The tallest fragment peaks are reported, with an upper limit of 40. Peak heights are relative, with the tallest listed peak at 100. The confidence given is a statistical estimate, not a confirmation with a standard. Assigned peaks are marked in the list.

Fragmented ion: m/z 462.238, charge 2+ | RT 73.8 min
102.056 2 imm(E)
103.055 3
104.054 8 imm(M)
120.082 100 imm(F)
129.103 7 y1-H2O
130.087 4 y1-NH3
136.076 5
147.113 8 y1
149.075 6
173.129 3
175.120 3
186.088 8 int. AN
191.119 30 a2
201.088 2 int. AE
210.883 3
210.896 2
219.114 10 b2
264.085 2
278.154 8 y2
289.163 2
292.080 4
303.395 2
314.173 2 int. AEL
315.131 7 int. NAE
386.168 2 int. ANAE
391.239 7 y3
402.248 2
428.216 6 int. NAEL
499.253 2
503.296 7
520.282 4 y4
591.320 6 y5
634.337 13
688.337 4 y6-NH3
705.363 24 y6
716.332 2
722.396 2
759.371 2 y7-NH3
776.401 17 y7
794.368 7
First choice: FANAELMK (prob. 0.99)
Modifications: none; Molecular formula: C41H66N10O12S; Calculated mass: 922.4582 Da; Source protein: LD06441p (mRpS35, Q9VZX6); Precursor neutral mass: 922.461 Da; Order not shown by the fragments: none
Probably co-isolated: MC(+57.02)MTLGGR, 2+, precursor 463.21. Ions: y1 175.120, y3 289.163, b2 292.080, y4 402.248, y5 503.296, y6 634.337, y7 794.368

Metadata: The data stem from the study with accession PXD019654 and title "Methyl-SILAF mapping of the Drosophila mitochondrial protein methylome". Source organism: Drosophila melanogaster. The proteins underwent trypsin digestion. Peptide fragmentation: HCD.